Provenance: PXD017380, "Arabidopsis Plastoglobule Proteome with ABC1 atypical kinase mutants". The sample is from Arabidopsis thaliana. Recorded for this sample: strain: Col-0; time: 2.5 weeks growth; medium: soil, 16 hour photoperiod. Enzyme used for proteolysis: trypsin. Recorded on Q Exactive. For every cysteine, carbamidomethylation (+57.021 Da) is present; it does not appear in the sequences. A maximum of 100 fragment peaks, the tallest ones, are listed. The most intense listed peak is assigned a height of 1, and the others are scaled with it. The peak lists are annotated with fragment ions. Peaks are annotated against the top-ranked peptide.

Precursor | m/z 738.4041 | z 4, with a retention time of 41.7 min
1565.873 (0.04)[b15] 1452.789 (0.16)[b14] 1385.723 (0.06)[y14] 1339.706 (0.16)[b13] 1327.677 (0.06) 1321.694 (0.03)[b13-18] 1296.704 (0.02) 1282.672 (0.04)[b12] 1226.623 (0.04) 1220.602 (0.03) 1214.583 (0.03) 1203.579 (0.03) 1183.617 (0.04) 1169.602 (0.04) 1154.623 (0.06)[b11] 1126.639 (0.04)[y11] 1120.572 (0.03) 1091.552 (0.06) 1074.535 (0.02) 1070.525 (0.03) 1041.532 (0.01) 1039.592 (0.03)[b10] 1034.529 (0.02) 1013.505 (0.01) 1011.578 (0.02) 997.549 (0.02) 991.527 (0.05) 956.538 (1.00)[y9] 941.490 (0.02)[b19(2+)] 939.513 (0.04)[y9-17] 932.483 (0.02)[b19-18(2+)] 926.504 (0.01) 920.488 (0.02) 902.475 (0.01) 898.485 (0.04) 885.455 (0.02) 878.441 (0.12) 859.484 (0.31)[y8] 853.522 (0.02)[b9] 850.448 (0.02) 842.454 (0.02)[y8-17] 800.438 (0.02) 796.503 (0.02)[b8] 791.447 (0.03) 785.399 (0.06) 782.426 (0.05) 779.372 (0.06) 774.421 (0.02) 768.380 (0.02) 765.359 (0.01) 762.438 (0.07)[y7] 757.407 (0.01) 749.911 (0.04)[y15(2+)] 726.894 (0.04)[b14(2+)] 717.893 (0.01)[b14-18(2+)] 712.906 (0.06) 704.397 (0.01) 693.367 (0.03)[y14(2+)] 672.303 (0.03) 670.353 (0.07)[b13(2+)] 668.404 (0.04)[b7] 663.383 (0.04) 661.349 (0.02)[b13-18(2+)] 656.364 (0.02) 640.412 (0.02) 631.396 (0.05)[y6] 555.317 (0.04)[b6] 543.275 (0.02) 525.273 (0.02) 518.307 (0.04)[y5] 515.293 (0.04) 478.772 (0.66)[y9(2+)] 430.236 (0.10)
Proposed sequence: IGVGEVIKGWDQGILGSDGIPPMLTGGKR
Estimated probability: 99%
Next best: none found
Mods: none
Formula: C131H216N36O39S
Calculated mass: 2949.5746 Da
Error: +4.3 ppm
Share of listed intensity explained: 69%
Measured neutral mass: 2949.587 Da
Residues the ladder does not order: I1-V6, G16-D18, T25-R29
Probably co-isolated: LGEHNIDVLEGNEQFINAAK, 3+, precursor 737.71. Ions: y6 663.383, b7 779.372, y7 791.447, b8 878.441, y8 920.488, b9 991.527, y9 1034.529, y10 1091.552, b10 1120.572, y11 1220.602